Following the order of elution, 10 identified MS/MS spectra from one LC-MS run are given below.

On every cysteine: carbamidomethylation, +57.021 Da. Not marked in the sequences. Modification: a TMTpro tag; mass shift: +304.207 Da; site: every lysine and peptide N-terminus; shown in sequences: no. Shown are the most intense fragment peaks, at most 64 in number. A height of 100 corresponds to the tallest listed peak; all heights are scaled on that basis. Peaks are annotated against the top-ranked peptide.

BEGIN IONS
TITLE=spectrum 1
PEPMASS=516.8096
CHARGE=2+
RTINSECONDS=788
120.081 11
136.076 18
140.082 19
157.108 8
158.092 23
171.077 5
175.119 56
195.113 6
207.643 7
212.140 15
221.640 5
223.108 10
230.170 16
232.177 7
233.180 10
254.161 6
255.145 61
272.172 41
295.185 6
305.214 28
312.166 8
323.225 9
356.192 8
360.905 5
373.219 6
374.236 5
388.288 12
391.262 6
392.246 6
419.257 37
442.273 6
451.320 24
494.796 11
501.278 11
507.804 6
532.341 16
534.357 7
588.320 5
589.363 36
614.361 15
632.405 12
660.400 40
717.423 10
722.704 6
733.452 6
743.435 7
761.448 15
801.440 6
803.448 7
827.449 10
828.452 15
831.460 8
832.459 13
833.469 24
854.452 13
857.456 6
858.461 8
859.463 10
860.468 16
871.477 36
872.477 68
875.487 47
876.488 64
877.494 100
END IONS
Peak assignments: y1-H2O (157.108); y1-NH3 (158.092); y1 (175.119); y2-H2O (254.161); y2-NH3 (255.145); y2 (272.172); whole tag (305.214); y3-NH3 (356.192); y3 (373.219); a1 (391.262); b1 (419.257); y5 (501.278); precursor-H2O²⁺ (507.804); b2 (532.341); b3 (589.363); y6 (614.361); a4 (632.405); b4 (660.400); a5 (733.452); b5-H2O (743.435); b5 (761.448)
ID: NLGATPR - secure, 99%
Modifications: only the fixed ones | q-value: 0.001 | Organism: Rattus norvegicus | Neutral mass: 1031.605 Da

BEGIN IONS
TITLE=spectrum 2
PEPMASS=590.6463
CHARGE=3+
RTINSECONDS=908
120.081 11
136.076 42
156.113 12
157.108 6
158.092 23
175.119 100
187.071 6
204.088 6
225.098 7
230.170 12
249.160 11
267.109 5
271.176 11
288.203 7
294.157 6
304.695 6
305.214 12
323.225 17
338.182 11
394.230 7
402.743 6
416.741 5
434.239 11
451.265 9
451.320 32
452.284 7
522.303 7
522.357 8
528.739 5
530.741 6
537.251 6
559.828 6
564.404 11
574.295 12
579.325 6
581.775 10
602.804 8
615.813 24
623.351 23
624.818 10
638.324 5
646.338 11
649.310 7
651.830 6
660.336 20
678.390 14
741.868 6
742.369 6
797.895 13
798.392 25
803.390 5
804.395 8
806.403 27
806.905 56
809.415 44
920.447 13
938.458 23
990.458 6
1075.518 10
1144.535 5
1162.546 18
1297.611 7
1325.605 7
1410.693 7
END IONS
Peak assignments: imm F (120.081); imm Y (136.076); y1-H2O (157.108); y1-NH3 (158.092); y1 (175.119); int. EG (187.071); int. SH (225.098); int. HE (267.109); y2-NH3 (271.176); y2 (288.203); b2²⁺ (304.695); whole tag (305.214); b4²⁺ (416.741); y3-NH3 (434.239); y3 (451.265); b1 (452.284); y4 (522.303); b7²⁺ (574.295); y10²⁺ (581.775); b8-H2O²⁺ (615.813); y5 (623.351); b8²⁺ (624.818); b9-NH3²⁺ (651.830); b9²⁺ (660.336); b3-NH3 (678.390); b10²⁺ (741.868); b10²⁺ 13C (742.369); y7 (809.415); y8-H2O (920.447); y8 (938.458); y9 (1075.518); y10-H2O (1144.535); y10 (1162.546)
ID: FRSHEGETAYIR - secure, 99%
Modifications: only the fixed ones | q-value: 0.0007 | Neutral mass: 1768.917 Da

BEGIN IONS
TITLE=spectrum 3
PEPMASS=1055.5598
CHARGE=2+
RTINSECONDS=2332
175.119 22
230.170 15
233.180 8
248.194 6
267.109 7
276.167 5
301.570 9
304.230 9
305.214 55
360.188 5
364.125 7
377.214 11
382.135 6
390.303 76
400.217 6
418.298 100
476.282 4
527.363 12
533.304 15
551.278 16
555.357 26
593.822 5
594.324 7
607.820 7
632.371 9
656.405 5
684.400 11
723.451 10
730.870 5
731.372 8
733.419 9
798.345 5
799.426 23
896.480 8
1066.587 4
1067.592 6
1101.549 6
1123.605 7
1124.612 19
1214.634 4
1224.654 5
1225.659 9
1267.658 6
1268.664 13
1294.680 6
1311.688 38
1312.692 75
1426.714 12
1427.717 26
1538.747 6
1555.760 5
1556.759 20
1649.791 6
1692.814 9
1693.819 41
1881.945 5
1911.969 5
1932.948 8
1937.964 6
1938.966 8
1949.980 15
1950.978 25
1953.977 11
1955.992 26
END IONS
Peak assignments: y1 (175.119); int. HE (267.109); y2 (276.167); whole tag (305.214); y3-NH3 (360.188); int. HED-H2O (364.125); y3 (377.214); int. HED (382.135); a1 (390.303); b1 (418.298); y4 (476.282); a2 (527.363); y5 (533.304); b8²⁺ (551.278); b2 (555.357); b9²⁺ (607.820); y6 (632.371); a3 (656.405); b3 (684.400); b11-H2O²⁺ (730.870); b11-H2O²⁺ 13C (731.372); y7 (733.419); b4 (799.426); y8 (896.480); y10 (1066.587); b8 (1101.549); y11 (1123.605); b9 (1214.634); y12 (1224.654); y13 (1311.688); y14 (1426.714); y15 (1555.760); y16 (1692.814)
ID: IHEDSTGGIYTVGVTTR - secure, 99%
Modifications: only the fixed ones | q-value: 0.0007 | Neutral mass: 2109.105 Da

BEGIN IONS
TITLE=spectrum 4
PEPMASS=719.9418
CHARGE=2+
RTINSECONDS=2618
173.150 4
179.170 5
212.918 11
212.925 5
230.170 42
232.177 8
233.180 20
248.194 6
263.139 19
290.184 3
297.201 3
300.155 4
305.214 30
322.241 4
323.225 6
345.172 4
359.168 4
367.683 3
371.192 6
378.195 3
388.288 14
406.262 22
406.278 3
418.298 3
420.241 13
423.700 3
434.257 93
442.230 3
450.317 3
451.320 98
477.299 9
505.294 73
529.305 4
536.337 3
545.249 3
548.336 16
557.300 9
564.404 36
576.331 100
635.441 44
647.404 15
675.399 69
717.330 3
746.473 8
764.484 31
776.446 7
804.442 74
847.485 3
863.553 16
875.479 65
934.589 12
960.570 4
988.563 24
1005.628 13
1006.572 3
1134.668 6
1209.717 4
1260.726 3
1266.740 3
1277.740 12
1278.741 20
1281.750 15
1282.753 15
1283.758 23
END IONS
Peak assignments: int. AVE (300.155); whole tag (305.214); int. AAVE (371.192); a1 (406.262); b1 (434.257); y1 (451.320); a2 (477.299); b2 (505.294); a3 (548.336); y2 (564.404); b3 (576.331); y3 (635.441); a4 (647.404); b4 (675.399); y4-H2O (746.473); y4 (764.484); a5 (776.446); b5 (804.442); a6 (847.485); y5 (863.553); b6 (875.479); y6 (934.589); a7 (960.570); b7 (988.563); y7 (1005.628)
ID: EAAVEALK - secure, 99%
Modifications: only the fixed ones | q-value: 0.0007 | Organism: Rattus norvegicus | Neutral mass: 1437.869 Da

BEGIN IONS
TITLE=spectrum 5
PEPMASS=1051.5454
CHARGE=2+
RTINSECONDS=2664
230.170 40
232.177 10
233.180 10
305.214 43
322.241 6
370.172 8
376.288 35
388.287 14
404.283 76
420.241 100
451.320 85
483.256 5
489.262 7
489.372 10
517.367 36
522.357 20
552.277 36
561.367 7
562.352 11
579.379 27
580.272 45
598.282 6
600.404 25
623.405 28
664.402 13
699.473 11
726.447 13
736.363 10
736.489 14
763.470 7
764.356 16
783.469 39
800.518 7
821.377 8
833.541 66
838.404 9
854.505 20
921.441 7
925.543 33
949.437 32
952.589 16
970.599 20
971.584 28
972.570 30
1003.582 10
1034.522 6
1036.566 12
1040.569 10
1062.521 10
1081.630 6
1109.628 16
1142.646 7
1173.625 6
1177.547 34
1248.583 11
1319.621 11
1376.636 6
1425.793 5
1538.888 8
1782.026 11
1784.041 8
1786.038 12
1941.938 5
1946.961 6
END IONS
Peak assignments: whole tag (305.214); int. PSGQ (370.172); b1 (420.241); y1 (451.320); int. PSGQL (483.256); a2 (552.277); y2-H2O (561.367); y2-NH3 (562.352); y2 (579.379); b2 (580.272); int. PSGQLD (598.282); y3 (726.447); a4 (736.363); b4 (764.356); y4 (783.469); b5 (821.377); y5 (854.505); a6 (921.441); y6 (925.543); b6 (949.437); a7 (1034.522); y7 (1040.569); b7 (1062.521); b8 (1177.547); b9 (1248.583); b10 (1319.621); b11 (1376.636)
ID: DCPSGQLDAAGFQK - secure, 99%
Modifications: only the fixed ones | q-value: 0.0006 | Organism: Rattus norvegicus | Neutral mass: 2101.076 Da

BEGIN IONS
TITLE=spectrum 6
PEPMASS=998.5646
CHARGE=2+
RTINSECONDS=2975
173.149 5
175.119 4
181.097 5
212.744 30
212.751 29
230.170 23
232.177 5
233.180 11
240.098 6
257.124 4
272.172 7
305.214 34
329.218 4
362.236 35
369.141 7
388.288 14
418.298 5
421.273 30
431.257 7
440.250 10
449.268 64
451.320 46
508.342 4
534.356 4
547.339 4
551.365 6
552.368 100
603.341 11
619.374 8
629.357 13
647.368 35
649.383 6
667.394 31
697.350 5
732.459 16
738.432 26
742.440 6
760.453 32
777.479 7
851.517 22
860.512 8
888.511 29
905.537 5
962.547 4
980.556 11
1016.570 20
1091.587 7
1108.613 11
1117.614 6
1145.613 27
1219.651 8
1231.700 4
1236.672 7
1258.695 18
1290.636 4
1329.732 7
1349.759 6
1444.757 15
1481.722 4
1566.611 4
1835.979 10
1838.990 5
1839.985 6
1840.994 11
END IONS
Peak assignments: int. QQ (257.124); whole tag (305.214); b1 (362.236); a2 (421.273); b2-H2O (431.257); int. PTLQ (440.250); b2 (449.268); y1 (451.320); y2-H2O (534.356); y2 (552.368); a4 (619.374); b4-H2O (629.357); b4 (647.368); y3-H2O (649.383); y3 (667.394); int. PTLQQE (697.350); a5 (732.459); y4 (738.432); b5-H2O (742.440); b5 (760.453); y5 (851.517); a6 (860.512); b6 (888.511); y6-H2O (962.547); y6 (980.556); b7 (1016.570); y7-NH3 (1091.587); y7 (1108.613); a8 (1117.614); b8 (1145.613); y8-NH3 (1219.651); y8 (1236.672); b9 (1258.695); b10 (1329.732); y9 (1349.759); b11 (1444.757)
ID: GSPTLQQELADTK - secure, 99%
Modifications: only the fixed ones | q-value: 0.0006 | Organism: Rattus norvegicus | Neutral mass: 1995.115 Da

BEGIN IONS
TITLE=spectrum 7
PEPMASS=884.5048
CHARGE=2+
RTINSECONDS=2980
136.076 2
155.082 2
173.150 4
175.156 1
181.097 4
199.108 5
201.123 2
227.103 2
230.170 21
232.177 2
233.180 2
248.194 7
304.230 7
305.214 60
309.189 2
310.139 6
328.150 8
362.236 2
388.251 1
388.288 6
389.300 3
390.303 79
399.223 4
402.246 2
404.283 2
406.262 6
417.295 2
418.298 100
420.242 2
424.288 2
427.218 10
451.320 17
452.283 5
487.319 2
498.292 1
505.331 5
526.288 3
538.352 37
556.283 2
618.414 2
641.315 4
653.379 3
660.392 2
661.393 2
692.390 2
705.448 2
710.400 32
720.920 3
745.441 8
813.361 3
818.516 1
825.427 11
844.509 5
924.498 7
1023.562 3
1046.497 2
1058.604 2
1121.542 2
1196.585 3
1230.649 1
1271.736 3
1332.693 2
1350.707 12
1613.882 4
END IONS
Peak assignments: int. PT-H2O (181.097); int. PT (199.108); whole tag (305.214); int. PTE-H2O (310.139); int. PTE (328.150); a1 (390.303); b1 (418.298); int. PTEV (427.218); y1 (451.320); int. PTEVV (526.288); y2 (538.352); int. PTEVVD (641.315); y3 (653.379); y4-H2O (692.390); y4 (710.400); b4 (745.441); y5 (825.427); b5 (844.509); y6 (924.498); y7 (1023.562); b7 (1058.604); b9 (1230.649); y10-H2O (1332.693); y10 (1350.707)
ID: IPTEVVDGDSK - secure, 99%
Modifications: only the fixed ones | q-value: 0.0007 | Organism: Rattus norvegicus | Neutral mass: 1766.995 Da

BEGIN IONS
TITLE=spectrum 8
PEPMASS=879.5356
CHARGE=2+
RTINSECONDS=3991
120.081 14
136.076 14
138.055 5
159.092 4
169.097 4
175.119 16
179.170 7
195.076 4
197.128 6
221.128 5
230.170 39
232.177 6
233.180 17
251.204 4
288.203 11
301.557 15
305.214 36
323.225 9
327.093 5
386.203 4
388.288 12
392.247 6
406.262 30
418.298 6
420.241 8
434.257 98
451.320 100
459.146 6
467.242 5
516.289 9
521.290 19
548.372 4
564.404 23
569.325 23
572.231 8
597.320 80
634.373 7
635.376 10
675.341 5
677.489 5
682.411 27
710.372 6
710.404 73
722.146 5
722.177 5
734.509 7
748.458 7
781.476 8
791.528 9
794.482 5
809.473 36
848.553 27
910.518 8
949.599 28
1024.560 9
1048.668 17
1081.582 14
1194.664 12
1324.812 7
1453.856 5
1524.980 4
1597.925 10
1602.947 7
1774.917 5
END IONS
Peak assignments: imm Y (136.076); whole tag (305.214); a1 (406.262); b1 (434.257); y1 (451.320); y2 (564.404); a2 (569.325); b2 (597.320); y3 (677.489); a3 (682.411); b3 (710.404); y4 (734.509); a4 (781.476); y5 (791.528); b4 (809.473); y6 (848.553); b5 (910.518); y7 (949.599); b7 (1024.560); y8 (1048.668); b8 (1081.582); b9 (1194.664); y10 (1324.812)
ID: EYIVTGGGLLK - secure, 99%
Modifications: only the fixed ones | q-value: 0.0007 | Neutral mass: 1757.057 Da

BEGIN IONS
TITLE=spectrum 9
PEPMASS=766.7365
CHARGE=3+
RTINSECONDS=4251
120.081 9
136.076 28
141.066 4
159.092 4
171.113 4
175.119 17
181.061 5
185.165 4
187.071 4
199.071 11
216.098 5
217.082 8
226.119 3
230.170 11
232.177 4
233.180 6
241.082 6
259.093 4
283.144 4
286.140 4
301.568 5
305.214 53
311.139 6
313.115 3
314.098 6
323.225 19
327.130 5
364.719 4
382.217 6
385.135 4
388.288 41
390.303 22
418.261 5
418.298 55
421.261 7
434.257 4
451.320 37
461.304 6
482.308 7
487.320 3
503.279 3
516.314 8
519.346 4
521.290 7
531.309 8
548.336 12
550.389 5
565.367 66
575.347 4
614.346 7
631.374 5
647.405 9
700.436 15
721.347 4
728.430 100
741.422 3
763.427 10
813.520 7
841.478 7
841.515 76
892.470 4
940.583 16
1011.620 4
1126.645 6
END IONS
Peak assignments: imm F (120.081); imm Y (136.076); int. VA (171.113); int. AD (187.071); int. SE-H2O (199.071); int. SE (217.082); int. EE-H2O (241.082); int. EE (259.093); int. FY-CO (283.144); int. VAD (286.140); whole tag (305.214); int. FY (311.139); a1 (390.303); b1 (418.298); y1 (451.320); y2-NH3 (548.336); b2 (565.367); a3 (700.436); b3 (728.430); y4-CH4SO (763.427); a4 (813.520); b4 (841.515); y5-CH4SO (892.470); b5 (940.583); b6 (1011.620); b7 (1126.645)
ID: IFYLVADSEEDM(ox)NK - probable, 90%
Modifications: oxidation on M12 | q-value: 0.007 | Neutral mass: 2297.188 Da

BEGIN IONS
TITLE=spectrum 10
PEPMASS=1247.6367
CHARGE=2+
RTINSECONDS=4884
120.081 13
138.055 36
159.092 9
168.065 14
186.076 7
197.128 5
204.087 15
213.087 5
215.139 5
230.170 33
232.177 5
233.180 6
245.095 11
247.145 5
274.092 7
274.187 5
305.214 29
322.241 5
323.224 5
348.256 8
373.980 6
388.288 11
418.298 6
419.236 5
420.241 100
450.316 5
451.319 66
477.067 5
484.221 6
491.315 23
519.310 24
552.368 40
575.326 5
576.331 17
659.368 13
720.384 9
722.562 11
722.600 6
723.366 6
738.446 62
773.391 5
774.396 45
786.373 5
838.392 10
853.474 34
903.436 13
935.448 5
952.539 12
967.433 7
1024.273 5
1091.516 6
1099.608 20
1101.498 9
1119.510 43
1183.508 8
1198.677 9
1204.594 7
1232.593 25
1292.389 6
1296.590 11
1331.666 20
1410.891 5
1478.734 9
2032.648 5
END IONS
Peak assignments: imm F (120.081); imm W (159.092); int. VF (247.145); whole tag (305.214); b1 (420.241); y1 (451.319); a2 (491.315); b2 (519.310); y2 (552.368); b3 (576.331); b4-CH4SO (659.368); b4 (723.366); y3 (738.446); b5-CH4SO (774.396); b5 (838.392); y4 (853.474); b6-CH4SO (903.436); y5 (952.539); b6 (967.433); y6 (1099.608); b8-CH4SO (1119.510); b8 (1183.508); y7 (1198.677); b9-CH4SO (1232.593); b9 (1296.590); b10-CH4SO (1331.666); b11-CH4SO (1478.734)
ID: DVGM(ox)DESEIVFVDWTK - secure, 99%
Modifications: oxidation on M4 | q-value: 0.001 | Organism: Rattus norvegicus | Neutral mass: 2493.259 Da

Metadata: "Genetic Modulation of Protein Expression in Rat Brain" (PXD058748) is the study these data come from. The sample material stems from Rattus norvegicus. Experimental condition: material: whole brain. The proteins had been digested by trypsin. Which instrument and fragmentation? Orbitrap Fusion and HCD.